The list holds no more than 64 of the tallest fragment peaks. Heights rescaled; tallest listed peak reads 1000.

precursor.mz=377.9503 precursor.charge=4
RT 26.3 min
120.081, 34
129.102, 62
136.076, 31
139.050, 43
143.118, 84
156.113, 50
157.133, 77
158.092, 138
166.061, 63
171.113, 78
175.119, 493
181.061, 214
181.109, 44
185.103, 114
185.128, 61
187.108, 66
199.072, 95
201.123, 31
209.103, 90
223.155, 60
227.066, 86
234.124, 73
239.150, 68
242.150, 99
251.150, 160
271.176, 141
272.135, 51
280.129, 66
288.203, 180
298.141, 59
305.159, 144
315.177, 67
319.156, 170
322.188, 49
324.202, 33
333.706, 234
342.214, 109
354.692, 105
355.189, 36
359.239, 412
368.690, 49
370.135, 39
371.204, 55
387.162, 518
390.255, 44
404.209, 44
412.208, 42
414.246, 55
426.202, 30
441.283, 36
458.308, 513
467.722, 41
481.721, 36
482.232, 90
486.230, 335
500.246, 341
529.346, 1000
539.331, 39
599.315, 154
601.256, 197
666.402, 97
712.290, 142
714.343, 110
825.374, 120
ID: EDVRDDLHAVALR, probability 99%
Modified residues: none
Mass error: -1.5 ppm
Matched intensity: 71%
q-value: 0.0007
Order not shown by the fragments: E1-R4, D5-L7
Assignments:
120.081, 34 unknown
129.102, 62 unknown
136.076, 31 unknown
139.050, 43 unknown
143.118, 84 int. AV-CO
156.113, 50 unknown
157.133, 77 int. AL-CO
158.092, 138 y1-NH3
166.061, 63 unknown
171.113, 78 int. AV
175.119, 493 y1
181.061, 214 unknown
181.109, 44 int. HA-CO
185.103, 114 unknown
185.128, 61 int. AL
187.108, 66 unknown
199.072, 95 unknown
201.123, 31 unknown
209.103, 90 int. HA
223.155, 60 int. LH-CO
227.066, 86 b2-H2O
234.124, 73 unknown
239.150, 68 unknown
242.150, 99 int. AVA
251.150, 160 int. LH
271.176, 141 y2-NH3
272.135, 51 int. RD
280.129, 66 unknown
288.203, 180 y2
298.141, 59 unknown
305.159, 144 unknown
315.177, 67 unknown
319.156, 170 unknown
322.188, 49 int. LHA
324.202, 33 unknown
333.706, 234 y6++
342.214, 109 y3-NH3
354.692, 105 unknown
355.189, 36 unknown
359.239, 412 y3
368.690, 49 unknown
370.135, 39 unknown
371.204, 55 int. DVR
387.162, 518 int. RDD
390.255, 44 unknown
404.209, 44 unknown
412.208, 42 unknown
414.246, 55 unknown
426.202, 30 unknown
441.283, 36 y4-NH3
458.308, 513 y4
467.722, 41 unknown
481.721, 36 b8-H2O++
482.232, 90 b4-H2O
486.230, 335 int. DVRD
500.246, 341 b4
529.346, 1000 y5
539.331, 39 unknown
599.315, 154 unknown
601.256, 197 unknown
666.402, 97 y6
712.290, 142 b6-H2O
714.343, 110 unknown
825.374, 120 b7-H2O

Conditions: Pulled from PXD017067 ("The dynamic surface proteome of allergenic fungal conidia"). The proteins were cleaved with trypsin. The mass spectrometer was Q Exactive.